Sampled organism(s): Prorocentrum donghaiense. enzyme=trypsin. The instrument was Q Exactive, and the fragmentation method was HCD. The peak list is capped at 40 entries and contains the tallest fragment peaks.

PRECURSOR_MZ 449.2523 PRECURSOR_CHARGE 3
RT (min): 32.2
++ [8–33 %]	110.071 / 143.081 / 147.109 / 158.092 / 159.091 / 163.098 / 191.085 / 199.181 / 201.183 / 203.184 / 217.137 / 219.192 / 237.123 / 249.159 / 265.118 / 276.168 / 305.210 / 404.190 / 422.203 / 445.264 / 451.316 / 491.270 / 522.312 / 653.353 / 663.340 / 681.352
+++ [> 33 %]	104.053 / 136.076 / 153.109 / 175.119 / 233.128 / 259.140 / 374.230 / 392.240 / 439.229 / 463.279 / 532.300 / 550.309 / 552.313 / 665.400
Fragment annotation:
175.12	y1 +R
276.17	y2 +T
439.23	y3 +Y
552.31	y4 +I
665.40	y5 +L
392.24	b1 +(itraq8)-S
463.28	b2 +A
550.31	b3 +S
681.35	b4 +M
158.09	y1-NH3
259.14	y2-NH3
422.20	y3-NH3
445.26	b2-H2O
532.30	b3-H2O
663.34	b4-H2O
522.31	a3
237.12	int(YT-CO)
265.12	int(YT)
104.05	M immonium
136.08	Y immonium
305.21	whole tag
What it could be:
- (itraq8)-SASMLIYTR: 0.99
Monoisotopic mass: 1344.7378 Da; Mass error: -2.0 ppm; Share of listed intensity explained: 71%; Cleavages seen: 8 of 8; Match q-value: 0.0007; Precursor neutral mass: 1344.735 Da